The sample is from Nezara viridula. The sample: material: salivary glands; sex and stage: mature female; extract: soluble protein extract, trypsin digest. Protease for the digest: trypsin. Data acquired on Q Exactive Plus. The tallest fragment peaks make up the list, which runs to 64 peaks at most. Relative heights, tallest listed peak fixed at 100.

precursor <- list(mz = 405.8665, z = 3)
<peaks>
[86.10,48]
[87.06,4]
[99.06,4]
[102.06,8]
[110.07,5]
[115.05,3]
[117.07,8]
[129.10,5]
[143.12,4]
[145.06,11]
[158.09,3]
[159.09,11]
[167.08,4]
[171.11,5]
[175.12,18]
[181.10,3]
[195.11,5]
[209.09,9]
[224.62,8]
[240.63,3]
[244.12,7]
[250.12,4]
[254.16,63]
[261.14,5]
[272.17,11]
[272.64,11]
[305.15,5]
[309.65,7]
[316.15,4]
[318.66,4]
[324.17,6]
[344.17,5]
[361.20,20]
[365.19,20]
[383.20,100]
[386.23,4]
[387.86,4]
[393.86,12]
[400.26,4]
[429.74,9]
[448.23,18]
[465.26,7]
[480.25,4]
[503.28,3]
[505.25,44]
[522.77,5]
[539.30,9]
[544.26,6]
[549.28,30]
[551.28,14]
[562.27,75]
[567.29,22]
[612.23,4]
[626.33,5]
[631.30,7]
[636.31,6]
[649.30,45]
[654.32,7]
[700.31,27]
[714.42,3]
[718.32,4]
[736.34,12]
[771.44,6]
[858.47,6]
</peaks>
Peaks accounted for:
y1: 175.12
y2: 361.20
y3: 448.23
y3(2+): 224.62
y4: 505.25
y5: 562.27
y6: 649.30
y7: 736.34
b2: 254.16
b3: 383.20
b4: 480.25
b4(2+): 240.63
b5: 567.29
b6: 654.32
y1-NH3: 158.09
y2-NH3: 344.17
y4-H2O(2+): 244.12
y5-H2O: 544.26
y5-H2O(2+): 272.64
y6-H2O: 631.30
y6-H2O(2+): 316.15
y7-H2O: 718.32
b3-H2O: 365.19
b5-H2O: 549.28
b6-H2O: 636.31
b6-H2O(2+): 318.66
a5: 539.30
a6: 626.33
int GG-CO: 87.06
int GG: 115.05
int SG-CO: 117.07
int SG: 145.06
imm(E): 102.06
imm(W): 159.09
Peptide: RPEPSSGGSWR
How sure: 99%
Formula: C51H78N18O17
Calculated monoisotopic mass: 1214.5792 Da
Precursor mass error: -1.3 ppm
Explained intensity: 72%
Backbone bonds with an ion: 9 of 10
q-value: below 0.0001
Source protein: Eukaryotic translation initiation factor 3 subunit A (NEZAVI_LOCUS12718, A0A9P0HMB6)
Taxon: Nezara viridula
Precursor neutral mass: 1214.578 Da